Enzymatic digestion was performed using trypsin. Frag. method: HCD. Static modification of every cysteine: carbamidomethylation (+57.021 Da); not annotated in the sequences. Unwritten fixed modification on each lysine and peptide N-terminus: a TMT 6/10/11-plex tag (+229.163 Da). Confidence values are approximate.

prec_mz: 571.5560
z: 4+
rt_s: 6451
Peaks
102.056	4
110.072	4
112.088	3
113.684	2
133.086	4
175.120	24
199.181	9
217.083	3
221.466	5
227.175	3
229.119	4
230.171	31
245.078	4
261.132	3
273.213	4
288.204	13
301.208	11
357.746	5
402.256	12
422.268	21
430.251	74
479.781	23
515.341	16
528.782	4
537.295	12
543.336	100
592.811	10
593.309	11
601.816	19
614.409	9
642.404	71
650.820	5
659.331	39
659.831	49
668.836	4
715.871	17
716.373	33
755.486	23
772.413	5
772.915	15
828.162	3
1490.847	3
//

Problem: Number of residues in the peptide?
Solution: It has 15 residues.

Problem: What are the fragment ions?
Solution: y1 +R at 175.12 | y2 +L at 288.20 | b1 +A at 301.21 | b2 +E at 430.25 | b3 +L at 543.34 | b4 +V at 642.40 | b5 +L at 755.49 | y4-H3PO4^2 at 357.75 | y5-H3PO4^2 at 422.27 | y6-H3PO4^2 at 479.78 | y7-H3PO4^2 at 537.30 | y8-H3PO4^2 at 601.82 | y9-H3PO4^2 at 659.33 | y10-H3PO4^2 at 715.87 | y11-H3PO4^2 at 772.41 | a1 at 273.21 | a2 at 402.26 | a3 at 515.34 | a4 at 614.41 | internal-LI-CO at 199.18 | internal-DE-CO at 217.08 | internal-LI at 227.18 | internal-ID at 229.12 | internal-DE at 245.08 | E immonium at 102.06 | R-NH3 immonium at 112.09 | cleaved tag at 230.17 | y9-H3PO4^2 isotope at 659.83

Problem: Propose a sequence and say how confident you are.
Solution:
- AELVLIDEDDEKS(+79.97)LR (prob. 99%)

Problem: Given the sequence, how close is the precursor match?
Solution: By calculation the m/z is 571.5526, which means an error of +6.0 ppm.